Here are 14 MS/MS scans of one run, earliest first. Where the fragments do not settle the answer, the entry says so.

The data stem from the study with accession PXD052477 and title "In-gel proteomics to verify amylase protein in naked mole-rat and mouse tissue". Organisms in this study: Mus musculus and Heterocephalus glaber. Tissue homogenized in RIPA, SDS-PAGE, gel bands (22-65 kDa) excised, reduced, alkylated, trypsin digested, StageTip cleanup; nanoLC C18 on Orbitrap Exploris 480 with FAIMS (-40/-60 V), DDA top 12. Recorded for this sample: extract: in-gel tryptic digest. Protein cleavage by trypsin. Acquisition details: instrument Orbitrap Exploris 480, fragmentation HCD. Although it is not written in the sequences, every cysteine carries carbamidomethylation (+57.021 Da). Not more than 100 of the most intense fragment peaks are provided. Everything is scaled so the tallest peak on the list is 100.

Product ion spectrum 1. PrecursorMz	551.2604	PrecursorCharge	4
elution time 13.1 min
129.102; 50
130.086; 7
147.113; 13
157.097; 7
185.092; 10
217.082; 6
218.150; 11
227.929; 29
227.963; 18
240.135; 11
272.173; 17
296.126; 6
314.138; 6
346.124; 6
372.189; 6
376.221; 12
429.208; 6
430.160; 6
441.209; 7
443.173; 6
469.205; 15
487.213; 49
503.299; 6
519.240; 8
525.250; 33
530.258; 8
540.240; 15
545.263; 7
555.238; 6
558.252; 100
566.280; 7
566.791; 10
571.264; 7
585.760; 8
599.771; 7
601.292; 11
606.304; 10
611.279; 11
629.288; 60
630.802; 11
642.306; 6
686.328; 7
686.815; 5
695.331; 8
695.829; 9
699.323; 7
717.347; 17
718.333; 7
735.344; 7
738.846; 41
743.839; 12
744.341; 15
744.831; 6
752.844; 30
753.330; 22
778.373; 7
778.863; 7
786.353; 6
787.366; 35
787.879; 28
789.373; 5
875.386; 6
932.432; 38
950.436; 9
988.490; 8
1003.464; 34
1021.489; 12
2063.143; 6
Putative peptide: unassigned

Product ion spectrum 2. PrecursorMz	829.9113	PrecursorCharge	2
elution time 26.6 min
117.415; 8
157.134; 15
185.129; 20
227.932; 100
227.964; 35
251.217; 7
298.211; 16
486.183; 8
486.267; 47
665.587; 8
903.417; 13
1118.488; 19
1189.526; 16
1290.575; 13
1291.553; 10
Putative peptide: ALLATASQCQQ[Deamidated]PAGNK, probability 35%; ALLATASQ[Deamidated]CQQPAGNK, probability 30%; ALLATASQCQ[Deamidated]QPAGNK, probability 25%
Ions assigned under the best match:
a_2	157.13
b_2	185.13
b_3	298.21
y_5	486.27
y_10	1118.49
y_11	1189.53
y_12	1290.58

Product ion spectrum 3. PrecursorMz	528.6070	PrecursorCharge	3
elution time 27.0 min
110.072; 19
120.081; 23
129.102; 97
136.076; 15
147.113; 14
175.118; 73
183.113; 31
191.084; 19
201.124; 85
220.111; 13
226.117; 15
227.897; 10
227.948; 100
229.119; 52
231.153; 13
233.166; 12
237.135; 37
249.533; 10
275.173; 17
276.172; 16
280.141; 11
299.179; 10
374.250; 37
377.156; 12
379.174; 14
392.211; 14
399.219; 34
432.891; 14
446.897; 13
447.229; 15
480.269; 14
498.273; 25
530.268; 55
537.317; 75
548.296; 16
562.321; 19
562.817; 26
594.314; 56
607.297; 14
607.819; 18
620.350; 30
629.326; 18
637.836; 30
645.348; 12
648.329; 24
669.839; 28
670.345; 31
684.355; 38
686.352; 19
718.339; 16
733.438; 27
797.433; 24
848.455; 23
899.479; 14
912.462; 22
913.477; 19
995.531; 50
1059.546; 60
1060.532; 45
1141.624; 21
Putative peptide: LDHRFDLM[Oxidation]YAKR with an M+3 precursor, probability 99%
Ions assigned:
imm. H	110.07
imm. F	120.08
imm. Y	136.08
y_1	175.12
a_2	201.12
b_2	229.12
y_3	374.25
y_6^2+	399.22
y_8-64^2+	498.27
y_8^2+	530.27
y_4	537.32
y_5-64	620.35
y_5	684.36
y_6-64	733.44
y_6	797.43
y_7	912.46
y_8-64	995.53
y_8	1059.55

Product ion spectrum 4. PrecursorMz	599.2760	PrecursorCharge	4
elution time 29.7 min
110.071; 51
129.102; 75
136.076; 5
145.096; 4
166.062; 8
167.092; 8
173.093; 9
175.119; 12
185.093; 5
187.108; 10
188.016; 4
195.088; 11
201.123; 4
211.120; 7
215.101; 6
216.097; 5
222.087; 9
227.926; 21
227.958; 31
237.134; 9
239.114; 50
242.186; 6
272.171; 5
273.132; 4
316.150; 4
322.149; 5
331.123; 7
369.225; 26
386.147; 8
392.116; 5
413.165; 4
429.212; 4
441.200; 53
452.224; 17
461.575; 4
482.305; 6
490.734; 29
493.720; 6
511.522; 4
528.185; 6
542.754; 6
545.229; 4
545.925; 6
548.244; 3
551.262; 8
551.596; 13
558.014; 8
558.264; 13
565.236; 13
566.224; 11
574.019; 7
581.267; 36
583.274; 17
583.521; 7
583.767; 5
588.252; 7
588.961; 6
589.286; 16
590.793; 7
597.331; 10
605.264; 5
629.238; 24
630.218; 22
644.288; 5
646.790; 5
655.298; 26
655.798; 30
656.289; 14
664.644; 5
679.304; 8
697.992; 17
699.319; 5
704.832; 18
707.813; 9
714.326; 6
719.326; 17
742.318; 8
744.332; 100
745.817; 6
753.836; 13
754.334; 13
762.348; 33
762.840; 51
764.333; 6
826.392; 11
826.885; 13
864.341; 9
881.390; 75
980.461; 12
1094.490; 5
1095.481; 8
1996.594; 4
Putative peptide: THM[Oxidation]QDLKDVTNN[Deamidated]VHYENYR, probability 90%
Ions assigned:
imm. H	110.07
imm. Y	136.08
y_1	175.12
internal DV-28	187.11
internal VT	201.12
a_2	211.12
internal DV	215.10
internal TN	216.10
internal VH	237.13
b_2	239.11
internal LK	242.19
internal DVT	316.15
b_3-64	322.15
internal TNN[Deamidated]	331.12
b_3	386.15
y_6^2+	441.20
y_3	452.22
y_7^2+	490.73
internal HM[Oxidation]QD	528.19
b_9^2+	542.75
y_8^2+	548.24
y_13^3+	551.60
b_5-64	565.24
y_4	581.27
p-64^4+	583.27
p-64^4+ 13C	583.52
p-64^4+ 13C2	583.77
y_14^3+	589.29
y_9^2+	605.26
b_5	629.24
y_10-18^2+	646.79
y_10^2+	655.80
b_12^2+	707.81
a_6	714.33
y_17^3+	719.33
b_6	742.32
y_5	744.33
y_12-18^2+	753.84
y_12-17^2+	754.33
y_12^2+	762.84
y_13^2+	826.89
y_6	881.39
y_7	980.46
y_8	1095.48

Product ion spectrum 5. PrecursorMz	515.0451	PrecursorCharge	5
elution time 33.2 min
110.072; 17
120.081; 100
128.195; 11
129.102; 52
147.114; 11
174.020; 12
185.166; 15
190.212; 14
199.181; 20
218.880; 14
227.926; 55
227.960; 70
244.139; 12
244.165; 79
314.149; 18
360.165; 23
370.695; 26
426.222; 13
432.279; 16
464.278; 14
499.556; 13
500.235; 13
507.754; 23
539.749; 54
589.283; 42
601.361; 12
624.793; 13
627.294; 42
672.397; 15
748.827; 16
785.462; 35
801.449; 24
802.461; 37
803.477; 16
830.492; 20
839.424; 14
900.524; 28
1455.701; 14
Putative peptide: HTM[Oxidation]HVGR[Methyl]GGDVFGDTSFLSNHGGR, probability 25%; HTM[Oxidation]HVGRGGD[Methyl]VFGDTSFLSNHGGR, probability 10%; another sequence or form, probability 65%
Ions assigned under the best match:
imm. H	110.07
imm. F	120.08
y_6^2+	314.15
b_10^3+	360.17
y_7^2+	370.70
y_4	426.22
b_14^3+	499.56
b_10^2+	539.75
b_11^2+	589.28
y_6	627.29
b_14^2+	748.83

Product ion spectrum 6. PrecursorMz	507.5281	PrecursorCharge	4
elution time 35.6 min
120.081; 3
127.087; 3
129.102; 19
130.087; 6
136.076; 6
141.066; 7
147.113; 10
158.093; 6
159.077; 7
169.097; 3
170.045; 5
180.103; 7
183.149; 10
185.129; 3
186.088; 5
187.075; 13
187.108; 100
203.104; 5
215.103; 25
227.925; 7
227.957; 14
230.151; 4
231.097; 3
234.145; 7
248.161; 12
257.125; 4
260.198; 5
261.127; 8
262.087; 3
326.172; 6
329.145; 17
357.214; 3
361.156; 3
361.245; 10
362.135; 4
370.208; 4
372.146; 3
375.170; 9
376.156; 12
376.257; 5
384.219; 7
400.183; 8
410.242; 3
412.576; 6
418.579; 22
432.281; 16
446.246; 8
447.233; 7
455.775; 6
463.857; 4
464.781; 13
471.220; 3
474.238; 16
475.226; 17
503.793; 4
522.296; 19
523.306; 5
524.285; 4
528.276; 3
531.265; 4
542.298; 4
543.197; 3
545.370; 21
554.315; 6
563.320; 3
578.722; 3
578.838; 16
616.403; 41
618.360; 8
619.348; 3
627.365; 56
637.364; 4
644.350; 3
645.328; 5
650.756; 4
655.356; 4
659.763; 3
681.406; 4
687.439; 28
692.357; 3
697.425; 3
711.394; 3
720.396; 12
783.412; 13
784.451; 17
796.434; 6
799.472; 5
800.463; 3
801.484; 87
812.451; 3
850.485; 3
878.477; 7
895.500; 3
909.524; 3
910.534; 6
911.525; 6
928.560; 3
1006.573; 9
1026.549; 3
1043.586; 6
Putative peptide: IM[Oxidation]N[Deamidated]VIGEPIDERGPIKTK, probability 90%
Ions assigned:
y_1-18	129.10
y_1-17	130.09
y_1	147.11
y_2-18	230.15
y_2	248.16
b_2	261.13
internal PID	326.17
b_3	376.16
y_3	376.26
y_11^3+	418.58
y_8-18^2+	455.78
y_8^2+	464.78
b_4	475.23
y_9^2+	522.30
y_10^2+	578.84
y_11-18^2+	618.36
y_11^2+	627.37
b_6	645.33
y_13-18^2+	711.39
y_13^2+	720.40
y_8-17	911.53
y_8	928.56
y_9-17	1026.55
y_9	1043.59

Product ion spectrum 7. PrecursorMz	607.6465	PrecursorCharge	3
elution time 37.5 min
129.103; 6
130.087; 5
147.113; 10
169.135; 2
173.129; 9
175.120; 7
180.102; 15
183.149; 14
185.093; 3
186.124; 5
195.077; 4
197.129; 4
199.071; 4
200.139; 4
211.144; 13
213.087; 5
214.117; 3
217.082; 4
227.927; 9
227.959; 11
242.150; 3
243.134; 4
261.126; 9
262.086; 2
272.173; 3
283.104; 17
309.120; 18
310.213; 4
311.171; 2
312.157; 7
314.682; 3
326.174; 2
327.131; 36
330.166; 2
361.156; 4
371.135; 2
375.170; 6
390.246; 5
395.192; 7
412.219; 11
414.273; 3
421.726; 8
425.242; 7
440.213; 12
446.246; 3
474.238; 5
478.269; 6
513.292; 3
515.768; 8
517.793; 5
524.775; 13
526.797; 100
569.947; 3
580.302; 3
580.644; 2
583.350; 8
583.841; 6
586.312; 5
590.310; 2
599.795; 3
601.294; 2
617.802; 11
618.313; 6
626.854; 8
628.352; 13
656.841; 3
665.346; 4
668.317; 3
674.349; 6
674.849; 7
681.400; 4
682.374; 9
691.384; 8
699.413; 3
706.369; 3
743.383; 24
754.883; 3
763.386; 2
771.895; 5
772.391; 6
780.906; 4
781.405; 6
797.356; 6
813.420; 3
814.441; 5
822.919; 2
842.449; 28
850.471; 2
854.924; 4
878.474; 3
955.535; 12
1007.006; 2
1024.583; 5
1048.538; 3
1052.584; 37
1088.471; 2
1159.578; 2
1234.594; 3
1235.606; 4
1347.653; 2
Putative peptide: IM[Oxidation]NVIGEPIDERGPIK, carrying an aluminium ion in place of three protons (+23.958 Da) at an undetermined site, probability 40%; another sequence or form, probability 60%
Ions assigned:
y_1-18	129.10
y_1-17	130.09
y_1	147.11
b_2-64	197.13
b_2	261.13
b_3-64	311.17
b_3	375.17
y_4	414.27
a_4	446.25
b_4	474.24
y_15^3+	569.95
p-64^3+	586.31
y_11^2+	617.80
y_12-18^2+	665.35
y_12^2+	674.35
y_12^2+ 13C	674.85
y_6-18	681.40
y_6	699.41
y_14-18^2+	771.90
y_14-17^2+	772.39
y_14^2+	780.91
y_14^2+ 13C	781.41
b_7	797.36
y_7	814.44
y_9	1024.58
y_10-18	1159.58
y_11	1234.59
y_11 13C	1235.61

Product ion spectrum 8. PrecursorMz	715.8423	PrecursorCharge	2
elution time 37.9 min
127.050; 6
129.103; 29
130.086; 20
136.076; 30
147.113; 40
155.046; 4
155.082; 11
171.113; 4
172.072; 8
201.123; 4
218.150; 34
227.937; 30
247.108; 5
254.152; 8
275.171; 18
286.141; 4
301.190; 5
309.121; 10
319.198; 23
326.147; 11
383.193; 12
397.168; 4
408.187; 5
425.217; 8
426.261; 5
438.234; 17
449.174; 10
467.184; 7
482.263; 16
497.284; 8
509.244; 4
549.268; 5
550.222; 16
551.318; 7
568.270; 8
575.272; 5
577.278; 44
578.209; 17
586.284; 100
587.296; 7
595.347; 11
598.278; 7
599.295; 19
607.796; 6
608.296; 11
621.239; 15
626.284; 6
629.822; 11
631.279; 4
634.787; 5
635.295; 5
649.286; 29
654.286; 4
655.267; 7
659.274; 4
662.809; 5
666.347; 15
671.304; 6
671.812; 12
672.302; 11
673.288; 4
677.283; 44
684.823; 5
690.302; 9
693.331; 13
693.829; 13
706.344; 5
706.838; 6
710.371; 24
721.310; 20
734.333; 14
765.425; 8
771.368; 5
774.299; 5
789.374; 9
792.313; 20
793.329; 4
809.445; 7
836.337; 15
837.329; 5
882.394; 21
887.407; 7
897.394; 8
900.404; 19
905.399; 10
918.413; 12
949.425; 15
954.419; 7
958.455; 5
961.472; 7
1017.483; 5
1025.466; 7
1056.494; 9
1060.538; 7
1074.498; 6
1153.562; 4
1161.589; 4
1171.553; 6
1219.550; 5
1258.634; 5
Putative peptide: GNPTVEVDLYTAK and an aluminium ion in place of three protons (+23.958 Da), position not fixed by the fragments, probability 90%
Ions assigned:
y_1-18	129.10
y_1-17	130.09
imm. Y	136.08
y_1	147.11
b_2-17	155.05
b_2	172.07
y_2-17	201.12
y_2	218.15
y_3-18	301.19
y_3	319.20
y_4	482.26
y_5	595.35
p-18^2+	706.84
y_6	710.37
b_7	721.31
y_7	809.45
b_8	836.34
b_9	949.43

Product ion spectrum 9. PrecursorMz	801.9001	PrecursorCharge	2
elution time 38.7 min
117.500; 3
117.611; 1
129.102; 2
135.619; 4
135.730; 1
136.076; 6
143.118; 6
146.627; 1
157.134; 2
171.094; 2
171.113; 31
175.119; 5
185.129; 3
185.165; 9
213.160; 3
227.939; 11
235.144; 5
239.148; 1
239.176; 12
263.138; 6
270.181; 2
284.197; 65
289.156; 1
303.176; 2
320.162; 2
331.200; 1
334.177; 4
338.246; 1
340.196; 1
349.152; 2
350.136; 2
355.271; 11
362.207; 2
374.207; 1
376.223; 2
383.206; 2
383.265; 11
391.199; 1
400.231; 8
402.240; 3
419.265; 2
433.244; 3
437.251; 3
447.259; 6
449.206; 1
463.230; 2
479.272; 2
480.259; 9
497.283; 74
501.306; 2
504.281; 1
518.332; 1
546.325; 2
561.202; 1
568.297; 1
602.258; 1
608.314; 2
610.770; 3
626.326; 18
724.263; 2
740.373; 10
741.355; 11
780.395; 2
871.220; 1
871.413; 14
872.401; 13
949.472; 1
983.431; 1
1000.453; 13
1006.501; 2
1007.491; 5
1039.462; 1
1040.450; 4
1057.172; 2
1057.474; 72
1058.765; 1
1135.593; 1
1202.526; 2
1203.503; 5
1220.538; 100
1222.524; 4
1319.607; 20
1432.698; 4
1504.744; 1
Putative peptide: VALVYGQMN[Deamidated]EPPGAR, probability 85%; VALVYGQ[Deamidated]MNEPPGAR, probability 10%
Ions assigned under the best match:
imm. Y	136.08
a_2	143.12
internal AL-28	157.13
b_2	171.11
y_1	175.12
internal AL	185.13
internal LV-28	185.17
internal LV	213.16
internal VY-28	235.14
internal VY	263.14
b_3	284.20
y_3	303.18
internal VYG	320.16
internal YGQ	349.15
a_4	355.27
internal LVY	376.22
y_4-17	383.21
b_4	383.27
y_4	400.23
internal LVYG	433.24
internal ALVY	447.26
y_5-17	480.26
y_5	497.28
a_5	518.33
b_5	546.33
y_11-17^2+	602.26
y_6-18	608.31
y_11^2+	610.77
y_6	626.33
y_7	741.36
y_8	872.40
y_9-17	983.43
y_9	1000.45
y_10-18	1039.46
y_10-17	1040.45
y_10	1057.47
y_11-18	1202.53
y_11-17	1203.50
y_11	1220.54
y_12	1319.61
y_13	1432.70

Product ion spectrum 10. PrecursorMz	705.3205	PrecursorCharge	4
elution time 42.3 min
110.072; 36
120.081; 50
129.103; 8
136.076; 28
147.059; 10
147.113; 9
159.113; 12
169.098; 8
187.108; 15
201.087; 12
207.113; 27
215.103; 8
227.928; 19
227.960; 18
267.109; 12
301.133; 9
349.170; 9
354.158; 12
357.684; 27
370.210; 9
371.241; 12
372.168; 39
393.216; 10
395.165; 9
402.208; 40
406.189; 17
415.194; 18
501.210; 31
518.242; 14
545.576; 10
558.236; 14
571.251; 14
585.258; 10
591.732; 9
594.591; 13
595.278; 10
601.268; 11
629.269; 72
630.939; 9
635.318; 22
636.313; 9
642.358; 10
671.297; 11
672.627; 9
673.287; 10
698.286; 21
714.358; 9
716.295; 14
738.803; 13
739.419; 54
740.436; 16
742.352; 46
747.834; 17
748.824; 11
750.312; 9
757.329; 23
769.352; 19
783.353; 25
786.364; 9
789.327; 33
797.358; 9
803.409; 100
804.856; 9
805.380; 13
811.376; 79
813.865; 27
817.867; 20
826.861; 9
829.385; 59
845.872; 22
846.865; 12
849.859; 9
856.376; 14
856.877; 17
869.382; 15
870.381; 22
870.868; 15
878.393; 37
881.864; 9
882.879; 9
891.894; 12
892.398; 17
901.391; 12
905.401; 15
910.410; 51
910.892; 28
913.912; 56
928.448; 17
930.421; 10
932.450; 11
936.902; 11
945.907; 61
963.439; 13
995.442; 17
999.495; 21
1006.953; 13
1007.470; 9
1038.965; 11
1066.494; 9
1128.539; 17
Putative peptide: AYHEQLTVAEITNACFEPANQM[Oxidation]VK with a potassium ion in place of a proton (+37.956 Da); the site is not settled, probability 40%; another sequence or form, probability 60%
Ions assigned:
imm. H	110.07
imm. F	120.08
y_1-18	129.10
imm. Y	136.08
y_1	147.11
a_2	207.11
b_3-18	354.16
y_7-64^2+	370.21
b_3	372.17
y_3	393.22
internal HEQ	395.17
y_7^2+	402.21
b_4	501.21
internal PANQM[Oxidation]	558.24
b_5	629.27
y_5	635.32
y_6-64	642.36
a_6	714.36
b_6	742.35
y_7	803.41
y_14-17^2+	811.38
b_15^2+	870.38
y_8	932.45
y_18^2+	1038.97

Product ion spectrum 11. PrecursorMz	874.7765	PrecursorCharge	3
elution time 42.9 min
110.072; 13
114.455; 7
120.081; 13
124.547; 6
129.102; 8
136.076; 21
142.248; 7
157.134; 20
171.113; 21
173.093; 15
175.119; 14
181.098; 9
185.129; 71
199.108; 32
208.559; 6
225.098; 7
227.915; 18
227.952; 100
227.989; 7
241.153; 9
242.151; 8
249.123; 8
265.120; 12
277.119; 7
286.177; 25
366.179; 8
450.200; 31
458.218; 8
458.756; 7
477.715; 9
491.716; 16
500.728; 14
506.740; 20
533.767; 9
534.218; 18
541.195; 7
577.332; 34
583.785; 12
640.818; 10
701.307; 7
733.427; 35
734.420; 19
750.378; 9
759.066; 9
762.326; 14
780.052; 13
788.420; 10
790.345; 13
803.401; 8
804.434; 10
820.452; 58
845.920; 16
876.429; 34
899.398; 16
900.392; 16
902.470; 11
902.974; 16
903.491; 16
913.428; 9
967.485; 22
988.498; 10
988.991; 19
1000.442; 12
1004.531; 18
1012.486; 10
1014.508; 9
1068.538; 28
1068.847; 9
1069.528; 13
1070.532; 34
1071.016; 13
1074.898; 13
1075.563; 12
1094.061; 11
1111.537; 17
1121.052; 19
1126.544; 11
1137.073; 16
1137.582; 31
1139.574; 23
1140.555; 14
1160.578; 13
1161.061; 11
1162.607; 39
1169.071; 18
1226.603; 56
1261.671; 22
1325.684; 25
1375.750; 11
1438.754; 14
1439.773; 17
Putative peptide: LATPTYGDLN[Deamidated]HLVSATM[Oxidation]SGVTTSLR, probability 98%
Ions assigned:
imm. H	110.07
imm. Y	136.08
a_2	157.13
y_1	175.12
b_2	185.13
b_3	286.18
internal LN[Deamidated]H	366.18
internal PTYGD	534.22
y_5	577.33
b_11-18^2+	583.79
b_12-17^2+	640.82
y_7	733.43
y_15^2+	788.42
y_8	820.45
y_16^2+	845.92
y_17^2+	902.47
y_17^2+ 13C	902.97
y_9-64	903.49
y_9	967.49
y_19^2+	988.50
y_19^2+ 13C	988.99
b_20-18^2+	1014.51
y_10	1068.54
y_21-18^2+	1111.54
y_22-64^2+	1137.07
y_22-64^2+ 13C	1137.58
y_11	1139.57
y_22-17^2+	1160.58
y_12-64	1162.61
y_22^2+	1169.07
y_12	1226.60
y_13-64	1261.67
y_13	1325.68
y_14	1438.75

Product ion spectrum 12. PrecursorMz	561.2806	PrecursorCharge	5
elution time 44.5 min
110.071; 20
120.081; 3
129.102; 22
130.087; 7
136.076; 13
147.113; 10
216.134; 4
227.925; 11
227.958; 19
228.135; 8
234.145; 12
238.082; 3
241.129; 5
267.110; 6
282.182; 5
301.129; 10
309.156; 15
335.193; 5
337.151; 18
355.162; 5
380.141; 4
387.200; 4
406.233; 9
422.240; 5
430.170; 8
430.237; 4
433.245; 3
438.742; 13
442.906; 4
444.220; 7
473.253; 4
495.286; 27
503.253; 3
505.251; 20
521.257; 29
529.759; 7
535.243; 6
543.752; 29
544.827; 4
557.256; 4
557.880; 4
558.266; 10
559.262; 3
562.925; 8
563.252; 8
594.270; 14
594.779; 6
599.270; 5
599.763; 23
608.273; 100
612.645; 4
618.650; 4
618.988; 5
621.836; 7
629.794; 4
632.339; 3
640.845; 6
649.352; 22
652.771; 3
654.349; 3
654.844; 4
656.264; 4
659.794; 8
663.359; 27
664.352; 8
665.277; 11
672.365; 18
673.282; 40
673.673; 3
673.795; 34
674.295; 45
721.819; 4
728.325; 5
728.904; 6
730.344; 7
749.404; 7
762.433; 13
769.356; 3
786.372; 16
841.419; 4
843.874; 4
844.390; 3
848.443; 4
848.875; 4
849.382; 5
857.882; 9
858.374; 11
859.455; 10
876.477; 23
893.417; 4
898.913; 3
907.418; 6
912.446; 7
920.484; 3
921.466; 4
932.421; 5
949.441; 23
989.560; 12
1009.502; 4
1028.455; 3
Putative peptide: TREGNDLYHEMIES[Dehydrated]GVINLKDATSK, probability 50%; TREGNDLYHEMIE[Dehydrated]SGVINLKDATSK, probability 35%
Ions assigned under the best match:
imm. H	110.07
y_1-18	129.10
y_1-17	130.09
imm. Y	136.08
y_1	147.11
y_2-18	216.13
internal IN	228.14
y_2	234.15
b_2-17	241.13
internal HE	267.11
internal YH	301.13
y_3	335.19
b_6^2+	337.15
internal ES[Dehydrated]GV	355.16
b_3	387.20
y_4	406.23
internal YHE	430.17
y_8-17^2+	430.24
y_8^2+	438.74
b_4	444.22
y_9^2+	495.29
y_5-18	503.25
y_5	521.26
b_9-17^2+	535.24
b_9^2+	543.75
y_10^2+	544.83
p-17^5+	557.88
b_5	558.27
b_10-18^2+	599.27
b_10-17^2+	599.76
b_10^2+	608.27
y_17^3+	618.65
y_17^3+ 13C	618.99
y_6	649.35
b_6-17	656.26
y_13-18^2+	663.36
b_11-17^2+	665.28
y_13^2+	672.37
b_6	673.28
b_11^2+	673.80
b_11^2+ 13C	674.30
b_12-17^2+	721.82
y_14^2+	728.90
b_12^2+	730.34
y_7	762.43
b_7-17	769.36
b_7	786.37
b_15-18^2+	848.88
b_15-18^2+ 13C	849.38
b_15^2+	857.88
y_8-17	859.46
y_8	876.48
b_16-17^2+	898.91
b_16^2+	907.42
b_8-17	932.42
b_8	949.44
y_9	989.56

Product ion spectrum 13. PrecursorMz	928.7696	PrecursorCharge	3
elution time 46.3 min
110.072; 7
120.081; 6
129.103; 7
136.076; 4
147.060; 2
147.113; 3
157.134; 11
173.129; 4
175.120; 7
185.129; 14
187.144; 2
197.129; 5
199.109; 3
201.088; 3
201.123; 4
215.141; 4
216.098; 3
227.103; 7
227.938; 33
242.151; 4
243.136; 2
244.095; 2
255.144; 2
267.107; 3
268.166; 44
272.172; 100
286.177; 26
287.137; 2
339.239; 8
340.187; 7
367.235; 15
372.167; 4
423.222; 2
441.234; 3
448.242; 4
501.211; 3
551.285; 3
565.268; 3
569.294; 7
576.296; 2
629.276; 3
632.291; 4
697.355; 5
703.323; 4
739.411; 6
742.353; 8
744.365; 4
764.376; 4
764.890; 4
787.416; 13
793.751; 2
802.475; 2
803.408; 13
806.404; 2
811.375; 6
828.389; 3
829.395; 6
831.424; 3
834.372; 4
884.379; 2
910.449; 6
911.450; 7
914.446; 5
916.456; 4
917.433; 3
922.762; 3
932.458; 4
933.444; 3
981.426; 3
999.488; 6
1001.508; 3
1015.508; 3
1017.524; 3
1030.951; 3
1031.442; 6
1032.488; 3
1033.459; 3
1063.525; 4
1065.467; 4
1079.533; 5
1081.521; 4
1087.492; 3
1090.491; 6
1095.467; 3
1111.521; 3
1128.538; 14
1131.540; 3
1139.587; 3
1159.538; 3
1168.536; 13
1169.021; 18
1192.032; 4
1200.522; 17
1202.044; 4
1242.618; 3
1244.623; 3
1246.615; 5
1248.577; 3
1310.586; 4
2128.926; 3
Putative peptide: not identified

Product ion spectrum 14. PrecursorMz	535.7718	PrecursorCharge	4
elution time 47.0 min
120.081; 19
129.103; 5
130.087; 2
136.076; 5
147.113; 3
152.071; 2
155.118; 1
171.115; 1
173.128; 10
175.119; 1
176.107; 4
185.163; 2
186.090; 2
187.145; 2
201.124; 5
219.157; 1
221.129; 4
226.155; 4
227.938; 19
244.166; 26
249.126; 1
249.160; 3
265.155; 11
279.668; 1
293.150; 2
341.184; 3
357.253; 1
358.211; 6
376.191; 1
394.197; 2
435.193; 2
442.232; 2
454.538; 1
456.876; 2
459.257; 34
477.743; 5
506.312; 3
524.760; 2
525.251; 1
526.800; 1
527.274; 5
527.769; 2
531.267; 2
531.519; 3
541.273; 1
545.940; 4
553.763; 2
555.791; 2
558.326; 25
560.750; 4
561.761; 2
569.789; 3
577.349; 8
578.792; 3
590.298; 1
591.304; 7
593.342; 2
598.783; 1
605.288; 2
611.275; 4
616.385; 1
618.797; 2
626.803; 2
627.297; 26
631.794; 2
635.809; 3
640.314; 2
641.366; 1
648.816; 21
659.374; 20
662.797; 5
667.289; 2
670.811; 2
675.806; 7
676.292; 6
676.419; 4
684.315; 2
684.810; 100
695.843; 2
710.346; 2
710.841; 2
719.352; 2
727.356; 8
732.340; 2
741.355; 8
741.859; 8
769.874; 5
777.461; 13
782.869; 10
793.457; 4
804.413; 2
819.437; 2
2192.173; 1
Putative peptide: FTANVGIQIVGDDLTVTNPK plus a calcium ion in place of two protons (+37.947 Da), site not determined, probability 90%
Ions assigned:
imm. F	120.08
y_1-18	129.10
y_1-17	130.09
y_1	147.11
a_2	221.13
y_2-18	226.16
y_2	244.17
b_2	249.13
y_5^2+	279.67
y_3-17	341.18
y_3	358.21
y_4-17	442.23
y_4	459.26
p-18^4+	531.27
p-17^4+	531.52
y_5	558.33
b_6	590.30
y_11^2+	598.78
y_6-18	641.37
y_6	659.37
y_13-18^2+	710.35
y_13-17^2+	710.84
y_13^2+	719.35
y_15^2+	804.41